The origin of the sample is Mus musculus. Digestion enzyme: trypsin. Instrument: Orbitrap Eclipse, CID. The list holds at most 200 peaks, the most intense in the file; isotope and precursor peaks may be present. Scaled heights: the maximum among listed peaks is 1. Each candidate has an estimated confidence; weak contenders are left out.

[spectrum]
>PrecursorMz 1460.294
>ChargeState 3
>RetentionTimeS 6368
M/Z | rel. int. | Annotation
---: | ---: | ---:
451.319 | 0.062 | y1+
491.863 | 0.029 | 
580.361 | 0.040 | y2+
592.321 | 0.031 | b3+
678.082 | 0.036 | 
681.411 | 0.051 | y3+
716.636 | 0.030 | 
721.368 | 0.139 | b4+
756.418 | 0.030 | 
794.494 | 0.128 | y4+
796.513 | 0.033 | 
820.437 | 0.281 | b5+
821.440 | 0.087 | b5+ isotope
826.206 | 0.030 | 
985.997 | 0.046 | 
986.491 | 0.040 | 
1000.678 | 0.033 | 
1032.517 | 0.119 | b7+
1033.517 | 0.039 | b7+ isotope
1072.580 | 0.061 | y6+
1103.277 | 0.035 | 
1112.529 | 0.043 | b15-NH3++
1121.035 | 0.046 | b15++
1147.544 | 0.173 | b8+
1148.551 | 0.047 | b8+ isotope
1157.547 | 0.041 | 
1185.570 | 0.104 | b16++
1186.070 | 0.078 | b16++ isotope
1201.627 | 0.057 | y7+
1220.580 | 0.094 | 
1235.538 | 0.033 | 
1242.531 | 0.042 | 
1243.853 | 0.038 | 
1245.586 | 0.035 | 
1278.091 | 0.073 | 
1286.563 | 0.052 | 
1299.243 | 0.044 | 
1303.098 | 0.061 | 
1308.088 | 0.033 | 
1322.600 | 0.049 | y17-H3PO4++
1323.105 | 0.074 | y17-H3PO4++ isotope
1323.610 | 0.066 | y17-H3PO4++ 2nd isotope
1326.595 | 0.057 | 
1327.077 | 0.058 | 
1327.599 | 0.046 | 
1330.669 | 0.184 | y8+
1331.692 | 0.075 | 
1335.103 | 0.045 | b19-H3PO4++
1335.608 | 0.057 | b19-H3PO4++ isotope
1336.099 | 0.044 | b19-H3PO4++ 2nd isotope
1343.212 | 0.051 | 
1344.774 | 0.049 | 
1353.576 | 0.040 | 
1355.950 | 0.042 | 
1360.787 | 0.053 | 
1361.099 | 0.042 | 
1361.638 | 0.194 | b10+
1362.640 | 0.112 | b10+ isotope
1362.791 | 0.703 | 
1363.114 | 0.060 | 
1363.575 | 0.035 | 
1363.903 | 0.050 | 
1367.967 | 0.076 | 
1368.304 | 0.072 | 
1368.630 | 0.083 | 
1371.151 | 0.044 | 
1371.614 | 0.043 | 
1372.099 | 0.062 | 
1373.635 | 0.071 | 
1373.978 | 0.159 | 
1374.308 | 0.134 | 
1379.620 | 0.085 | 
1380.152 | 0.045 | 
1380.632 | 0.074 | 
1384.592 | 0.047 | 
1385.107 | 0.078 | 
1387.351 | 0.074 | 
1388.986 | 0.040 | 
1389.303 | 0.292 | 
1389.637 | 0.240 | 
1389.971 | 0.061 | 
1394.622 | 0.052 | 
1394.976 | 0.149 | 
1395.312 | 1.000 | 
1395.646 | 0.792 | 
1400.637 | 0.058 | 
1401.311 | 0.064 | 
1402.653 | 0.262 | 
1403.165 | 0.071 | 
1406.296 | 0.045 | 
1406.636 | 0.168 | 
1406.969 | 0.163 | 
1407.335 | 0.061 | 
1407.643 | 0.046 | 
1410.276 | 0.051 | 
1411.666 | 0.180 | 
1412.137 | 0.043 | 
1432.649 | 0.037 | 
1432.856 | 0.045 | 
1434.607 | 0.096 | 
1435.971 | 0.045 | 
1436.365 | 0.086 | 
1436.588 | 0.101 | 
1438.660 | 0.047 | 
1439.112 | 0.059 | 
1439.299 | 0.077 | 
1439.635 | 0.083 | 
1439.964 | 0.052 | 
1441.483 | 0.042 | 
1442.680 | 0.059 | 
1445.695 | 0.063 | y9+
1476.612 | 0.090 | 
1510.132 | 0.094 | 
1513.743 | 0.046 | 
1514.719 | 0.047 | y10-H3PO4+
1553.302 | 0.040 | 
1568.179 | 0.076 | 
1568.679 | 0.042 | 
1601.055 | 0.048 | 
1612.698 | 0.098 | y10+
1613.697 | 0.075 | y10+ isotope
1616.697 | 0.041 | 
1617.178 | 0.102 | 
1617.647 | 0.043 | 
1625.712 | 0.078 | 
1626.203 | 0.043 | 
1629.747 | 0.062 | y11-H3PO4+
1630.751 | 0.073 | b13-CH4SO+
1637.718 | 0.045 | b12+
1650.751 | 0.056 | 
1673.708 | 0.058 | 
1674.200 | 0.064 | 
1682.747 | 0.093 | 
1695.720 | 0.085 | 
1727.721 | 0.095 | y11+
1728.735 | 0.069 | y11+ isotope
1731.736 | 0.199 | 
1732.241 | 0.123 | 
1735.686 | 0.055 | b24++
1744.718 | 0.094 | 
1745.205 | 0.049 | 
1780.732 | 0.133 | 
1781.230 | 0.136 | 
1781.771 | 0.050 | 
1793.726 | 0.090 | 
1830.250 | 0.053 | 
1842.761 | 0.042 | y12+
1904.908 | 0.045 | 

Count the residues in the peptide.
It contains 29 residues.

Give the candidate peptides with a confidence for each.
{"[TMTpro]-SAEEVPDDVDM[Oxidation]EGNK[TMTpro]ES[Phospho]DDS[Phospho]DEEYDLTEK[TMTpro]": 0.99}